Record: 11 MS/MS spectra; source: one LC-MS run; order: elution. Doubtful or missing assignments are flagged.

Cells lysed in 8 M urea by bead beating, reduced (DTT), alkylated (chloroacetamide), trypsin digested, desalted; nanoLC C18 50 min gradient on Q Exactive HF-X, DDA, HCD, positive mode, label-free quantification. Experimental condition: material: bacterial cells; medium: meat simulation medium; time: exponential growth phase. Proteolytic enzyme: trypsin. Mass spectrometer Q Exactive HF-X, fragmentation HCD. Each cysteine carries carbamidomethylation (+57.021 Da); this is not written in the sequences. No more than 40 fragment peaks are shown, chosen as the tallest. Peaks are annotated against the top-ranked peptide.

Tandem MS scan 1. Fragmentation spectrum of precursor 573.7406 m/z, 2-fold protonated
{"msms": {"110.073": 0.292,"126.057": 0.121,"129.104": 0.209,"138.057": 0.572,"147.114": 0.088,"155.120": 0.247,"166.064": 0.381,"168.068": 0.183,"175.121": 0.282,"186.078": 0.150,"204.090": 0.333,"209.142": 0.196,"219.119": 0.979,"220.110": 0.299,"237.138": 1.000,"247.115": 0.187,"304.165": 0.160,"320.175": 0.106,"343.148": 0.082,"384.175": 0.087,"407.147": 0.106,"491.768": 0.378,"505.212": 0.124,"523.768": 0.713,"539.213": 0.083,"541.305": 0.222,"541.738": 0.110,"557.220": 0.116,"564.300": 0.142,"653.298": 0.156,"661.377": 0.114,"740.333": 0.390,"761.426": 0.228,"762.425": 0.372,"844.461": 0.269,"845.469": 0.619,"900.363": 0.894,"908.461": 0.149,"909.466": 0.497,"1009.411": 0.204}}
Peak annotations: y1 175.121, a2 219.119, b2 247.115, y2 304.165, b3-CH4SO 343.148, b3 407.147, parent-CH4SO++ 541.738, y5 653.298, y6 740.333, y7 900.363
Best candidate: M(+15.99)VCSGYEER
Assignment confidence: high, 99%
Matched intensity: 28%
Neutral mass: 1145.467 Da

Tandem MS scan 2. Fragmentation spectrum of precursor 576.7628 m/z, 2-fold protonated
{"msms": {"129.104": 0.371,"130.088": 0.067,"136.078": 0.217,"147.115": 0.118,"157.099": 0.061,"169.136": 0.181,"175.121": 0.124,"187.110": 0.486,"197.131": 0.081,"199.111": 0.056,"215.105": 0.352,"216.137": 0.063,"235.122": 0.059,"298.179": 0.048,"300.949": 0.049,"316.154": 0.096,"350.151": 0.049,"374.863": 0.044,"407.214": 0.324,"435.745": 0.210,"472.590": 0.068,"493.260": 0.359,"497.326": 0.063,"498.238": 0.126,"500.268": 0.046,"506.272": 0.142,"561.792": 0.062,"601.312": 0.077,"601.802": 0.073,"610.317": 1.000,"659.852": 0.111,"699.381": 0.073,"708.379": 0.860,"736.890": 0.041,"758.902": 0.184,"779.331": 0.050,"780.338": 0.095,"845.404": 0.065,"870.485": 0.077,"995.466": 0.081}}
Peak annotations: y1-NH3 130.088, imm(Y) 136.078, y1 147.115, y7 845.404
Best candidate: SGYDQNGFHK
Assignment confidence: low, 60%
Other contenders: something else, low, 40%
Neutral mass: 1151.511 Da

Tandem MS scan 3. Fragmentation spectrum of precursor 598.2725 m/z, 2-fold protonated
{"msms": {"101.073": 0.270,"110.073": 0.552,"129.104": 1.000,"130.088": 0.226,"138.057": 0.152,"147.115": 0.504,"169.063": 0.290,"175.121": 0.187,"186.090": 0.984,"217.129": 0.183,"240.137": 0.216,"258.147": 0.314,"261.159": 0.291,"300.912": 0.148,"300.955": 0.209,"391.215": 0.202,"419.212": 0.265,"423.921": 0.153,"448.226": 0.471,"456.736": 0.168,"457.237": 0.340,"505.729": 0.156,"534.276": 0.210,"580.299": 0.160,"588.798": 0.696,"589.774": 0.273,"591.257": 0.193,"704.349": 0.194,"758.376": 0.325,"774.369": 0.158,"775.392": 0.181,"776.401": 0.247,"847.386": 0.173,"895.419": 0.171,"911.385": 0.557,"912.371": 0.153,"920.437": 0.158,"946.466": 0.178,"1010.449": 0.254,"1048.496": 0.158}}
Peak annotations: imm(Q) 101.073, b2-NH3 169.063, y1 175.121, b2 186.090, y9++ 505.729, y8-CH4SO 847.386, y8 911.385, y9 1010.449
Best candidate: GQVGSQM(+15.99)GMER
Assignment confidence: low, 60%
Other contenders: GQVGSQMGM(+15.99)ER, very low, 25%
Source protein: Uridylate kinase (pyrH, A0A2R7ZZS6)
Neutral mass: 1194.530 Da

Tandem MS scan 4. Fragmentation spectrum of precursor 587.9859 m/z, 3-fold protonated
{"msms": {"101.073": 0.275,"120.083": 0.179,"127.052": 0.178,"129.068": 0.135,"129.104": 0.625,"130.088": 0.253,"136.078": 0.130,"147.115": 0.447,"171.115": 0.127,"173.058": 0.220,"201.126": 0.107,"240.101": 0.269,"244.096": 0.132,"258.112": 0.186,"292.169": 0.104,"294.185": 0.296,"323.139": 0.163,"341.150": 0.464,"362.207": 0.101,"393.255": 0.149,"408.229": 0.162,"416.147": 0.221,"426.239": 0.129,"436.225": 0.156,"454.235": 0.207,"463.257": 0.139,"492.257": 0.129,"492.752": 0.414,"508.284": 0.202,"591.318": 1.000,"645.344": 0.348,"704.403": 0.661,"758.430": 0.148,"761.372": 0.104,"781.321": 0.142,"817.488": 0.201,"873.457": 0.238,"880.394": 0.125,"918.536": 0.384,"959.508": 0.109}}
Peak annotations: imm(F) 120.083, y1-NH3 130.088, imm(Y) 136.078, y1 147.115, b2 171.115, b5-H2O 408.229, b5 426.239, y8 959.508
Best candidate: VATPGTLYPTSFHDKK
Assignment confidence: fairly high, 90%
Matched intensity: 16%
Neutral mass: 1760.936 Da

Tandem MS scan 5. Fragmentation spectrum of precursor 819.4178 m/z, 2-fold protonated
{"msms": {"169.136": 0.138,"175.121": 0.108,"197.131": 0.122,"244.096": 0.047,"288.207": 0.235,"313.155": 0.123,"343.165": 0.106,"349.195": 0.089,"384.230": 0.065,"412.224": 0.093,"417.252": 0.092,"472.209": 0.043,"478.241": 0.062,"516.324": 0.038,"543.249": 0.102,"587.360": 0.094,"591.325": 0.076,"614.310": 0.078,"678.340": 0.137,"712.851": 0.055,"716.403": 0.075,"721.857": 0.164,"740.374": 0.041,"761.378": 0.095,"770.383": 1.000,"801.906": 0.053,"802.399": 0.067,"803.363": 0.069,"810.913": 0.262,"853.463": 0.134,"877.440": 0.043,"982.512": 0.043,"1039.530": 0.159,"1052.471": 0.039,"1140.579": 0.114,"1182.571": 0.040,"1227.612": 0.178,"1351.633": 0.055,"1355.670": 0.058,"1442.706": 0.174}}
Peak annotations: y1 175.121, b2 244.096, b3 343.165, y6 740.374, b7 761.378, parent-NH3++ 810.913, y7 877.440, y10 1182.571
Best candidate: ENVLAAYHHAVEER
Assignment confidence: fairly high, 90%
Matched intensity: 16%
Source protein: S-adenosylmethionine:tRNA ribosyltransferase-isomerase (queA, A0AAW8RC43)
Neutral mass: 1636.821 Da

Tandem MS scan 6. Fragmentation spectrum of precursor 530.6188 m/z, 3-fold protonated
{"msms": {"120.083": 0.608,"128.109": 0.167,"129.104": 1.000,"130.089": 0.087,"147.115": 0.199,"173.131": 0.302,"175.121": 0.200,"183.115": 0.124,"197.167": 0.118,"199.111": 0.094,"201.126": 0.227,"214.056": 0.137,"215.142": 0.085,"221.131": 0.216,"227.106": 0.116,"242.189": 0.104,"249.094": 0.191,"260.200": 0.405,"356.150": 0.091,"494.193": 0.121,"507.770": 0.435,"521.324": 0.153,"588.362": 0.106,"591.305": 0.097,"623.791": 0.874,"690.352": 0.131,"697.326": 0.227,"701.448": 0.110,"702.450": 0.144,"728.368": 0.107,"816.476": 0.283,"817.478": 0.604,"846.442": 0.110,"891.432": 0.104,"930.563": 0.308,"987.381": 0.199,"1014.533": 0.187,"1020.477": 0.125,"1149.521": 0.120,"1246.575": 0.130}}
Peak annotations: y1 175.121, b2 249.094, y9++ 507.770, y5 690.352, y7 846.442, y9 1014.533
Best candidate: TM(+15.99)ITLPAGVEEEKR
Assignment confidence: fairly high, 90%
Matched intensity: 14%
Source protein: Cyclic di-AMP binding protein CbpA (cbpA, A0A2R7ZVN0)
Neutral mass: 1588.835 Da

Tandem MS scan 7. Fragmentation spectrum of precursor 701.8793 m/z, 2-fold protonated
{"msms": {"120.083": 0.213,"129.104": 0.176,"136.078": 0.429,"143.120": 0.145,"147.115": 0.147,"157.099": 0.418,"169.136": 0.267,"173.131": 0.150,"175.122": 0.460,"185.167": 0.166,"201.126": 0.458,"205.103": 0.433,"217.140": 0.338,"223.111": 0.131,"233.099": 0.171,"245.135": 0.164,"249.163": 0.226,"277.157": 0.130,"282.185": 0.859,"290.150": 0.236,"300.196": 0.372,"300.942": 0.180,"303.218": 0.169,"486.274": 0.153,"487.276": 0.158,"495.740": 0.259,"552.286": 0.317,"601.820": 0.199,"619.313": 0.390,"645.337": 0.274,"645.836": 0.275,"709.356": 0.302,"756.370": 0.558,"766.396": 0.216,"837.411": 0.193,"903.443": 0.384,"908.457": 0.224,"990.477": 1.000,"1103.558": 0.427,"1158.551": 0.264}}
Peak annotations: imm(F) 120.083, a2 173.131, y1 175.122, b2 201.126, b3-H2O 282.185, y2 290.150, b3 300.196, y8++ 495.740, y9++ 552.286, y10++ 601.820, y5 619.313, y11++ 645.337, y11++ isotope 645.836, y6 756.370, y7 903.443, y8 990.477, y9 1103.558
Best candidate: ISVISFHSLEDR
Assignment confidence: high, 99%
Matched intensity: 57%
Neutral mass: 1401.744 Da
Likely also present: IMSYAQGFAQMR (2+), giving b2 245.135, y6 709.356, y7 837.411, y8 908.457, y10 1158.551

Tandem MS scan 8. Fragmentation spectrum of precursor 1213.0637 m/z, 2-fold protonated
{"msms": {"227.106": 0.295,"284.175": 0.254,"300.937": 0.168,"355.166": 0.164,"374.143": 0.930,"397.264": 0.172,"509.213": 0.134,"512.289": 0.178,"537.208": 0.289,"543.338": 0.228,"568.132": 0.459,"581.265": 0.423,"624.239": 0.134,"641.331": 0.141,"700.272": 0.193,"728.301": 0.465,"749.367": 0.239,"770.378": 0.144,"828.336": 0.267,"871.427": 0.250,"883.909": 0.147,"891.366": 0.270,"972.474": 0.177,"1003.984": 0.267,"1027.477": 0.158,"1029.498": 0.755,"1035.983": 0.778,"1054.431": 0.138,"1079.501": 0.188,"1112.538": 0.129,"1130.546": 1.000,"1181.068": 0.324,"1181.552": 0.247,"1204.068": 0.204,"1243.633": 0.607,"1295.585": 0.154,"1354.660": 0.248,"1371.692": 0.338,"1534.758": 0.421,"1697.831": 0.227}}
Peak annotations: PE internal 227.106, y2 284.175, b4 355.166, PEM(+15.99) internal 374.143, y3 397.264, y4 512.289, PEM(+15.99)Y internal 537.208, b6 581.265, y5 641.331, PEM(+15.99)YY internal 700.272, b7 728.301, y6 770.378, PEM(+15.99)YYQ internal 828.336, y7 871.427, b8 891.366, y8 972.474, y17-CH4SO++ 1003.984, y17-NH3++ 1027.477, y9 1029.498, y17++ 1035.983, b9 1054.431, y18++ 1079.501, y10-H2O 1112.538, y10 1130.546, parent-CH4SO++ 1181.068, y11 1243.633, b11 1295.585, y12-NH3 1354.660, y12 1371.692, y13 1534.758, y14 1697.831
Best candidate: (-17.03)-QGVSPEM(+15.99)YYQLTGTTEEDLHK
Assignment confidence: high, 99%
Matched intensity: 84%
Source protein: Trigger factor (tig, A0A4R9CHU2)
Neutral mass: 2424.113 Da

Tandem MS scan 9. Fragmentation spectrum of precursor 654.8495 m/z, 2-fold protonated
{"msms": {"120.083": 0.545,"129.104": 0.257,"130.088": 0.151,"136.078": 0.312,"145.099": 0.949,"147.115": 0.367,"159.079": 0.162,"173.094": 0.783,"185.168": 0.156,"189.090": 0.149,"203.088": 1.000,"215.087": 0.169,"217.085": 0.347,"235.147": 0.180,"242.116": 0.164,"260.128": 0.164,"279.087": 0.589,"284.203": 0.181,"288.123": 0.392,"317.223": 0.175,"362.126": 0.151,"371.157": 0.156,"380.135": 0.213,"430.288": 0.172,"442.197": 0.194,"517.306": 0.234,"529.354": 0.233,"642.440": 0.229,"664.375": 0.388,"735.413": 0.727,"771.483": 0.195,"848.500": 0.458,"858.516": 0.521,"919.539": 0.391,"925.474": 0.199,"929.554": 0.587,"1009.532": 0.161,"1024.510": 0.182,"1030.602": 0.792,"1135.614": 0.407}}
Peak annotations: b2-CH4SO 215.087, TAS-H2O internal 242.116, TAS internal 260.128, b2 279.087, ASE internal 288.123, b3-H2O 362.126, b3 380.135, y4 430.288, y5 529.354, y6 642.440, y7 771.483, y8 858.516, y9 929.554, y10 1030.602
Best candidate: MM(+15.99)TASEIVALAR
Assignment confidence: low, 60%
Other contenders: M(+15.99)MTASEIVALAR, very low, 30%
Neutral mass: 1307.684 Da

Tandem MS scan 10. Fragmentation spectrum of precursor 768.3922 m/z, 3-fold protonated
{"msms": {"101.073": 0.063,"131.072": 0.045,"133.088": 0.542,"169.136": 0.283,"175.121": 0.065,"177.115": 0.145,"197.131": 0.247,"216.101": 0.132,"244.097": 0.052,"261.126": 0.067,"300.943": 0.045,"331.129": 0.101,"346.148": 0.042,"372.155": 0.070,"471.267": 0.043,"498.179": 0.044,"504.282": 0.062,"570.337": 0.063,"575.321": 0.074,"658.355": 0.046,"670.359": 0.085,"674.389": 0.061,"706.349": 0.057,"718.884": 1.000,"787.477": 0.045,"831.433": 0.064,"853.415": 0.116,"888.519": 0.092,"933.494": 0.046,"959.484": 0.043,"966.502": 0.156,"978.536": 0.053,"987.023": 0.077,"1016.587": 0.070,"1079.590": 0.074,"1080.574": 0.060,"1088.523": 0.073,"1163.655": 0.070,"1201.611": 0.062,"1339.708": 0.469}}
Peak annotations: imm(Q) 101.073, y1 175.121, b2 216.101, b3 331.129, y16+++ 658.355, y13++ 831.433, b15-H2O++ 853.415, y7 959.484, y16++ 987.023, y8 1088.523, y9 1201.611
Best candidate: TNDPTIEAFLIENQHYIER
Assignment confidence: fairly high, 90%
Matched intensity: 17%
Source protein: Valine--tRNA ligase (valS, A0AAW8RCY7)
Neutral mass: 2302.155 Da
Likely also present: VPPYIIFSDESLR (2+), giving b2 197.131, y4 504.282, b5 570.337, y6 706.349, y8 966.502, y9 1079.590, y11 1339.708

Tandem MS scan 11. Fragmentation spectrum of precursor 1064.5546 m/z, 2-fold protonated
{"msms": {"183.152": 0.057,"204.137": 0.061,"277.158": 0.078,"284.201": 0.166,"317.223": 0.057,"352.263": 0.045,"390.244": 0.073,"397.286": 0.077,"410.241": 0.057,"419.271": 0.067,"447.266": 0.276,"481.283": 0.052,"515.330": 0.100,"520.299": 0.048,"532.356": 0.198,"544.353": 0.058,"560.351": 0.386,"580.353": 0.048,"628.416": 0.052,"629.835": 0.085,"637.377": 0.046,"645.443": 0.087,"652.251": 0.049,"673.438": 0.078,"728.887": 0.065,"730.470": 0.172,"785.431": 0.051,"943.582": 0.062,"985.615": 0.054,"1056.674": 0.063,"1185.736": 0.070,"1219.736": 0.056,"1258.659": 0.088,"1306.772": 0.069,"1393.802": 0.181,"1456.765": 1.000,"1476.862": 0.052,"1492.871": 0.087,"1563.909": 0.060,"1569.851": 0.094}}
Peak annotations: y2 204.137, y3 317.223, y5 544.353, b5 652.251, y9 985.615, y11 1185.736, y13 1476.862
Best candidate: MDQNYYQSLTNIINLLGK
Assignment confidence: fairly high, 90%
Matched intensity: 9%
Source protein: Cellulose synthase (CKN69_04575, A0A7Z8CZB3)
Neutral mass: 2127.095 Da
Likely also present: GVPIAQAVSSYLNVPFVIVR (2+), giving b7 637.377, y6 730.470, y8 943.582, y9 1056.674, y10 1219.736, y11 1306.772, y12 1393.802, y13 1492.871, y14 1563.909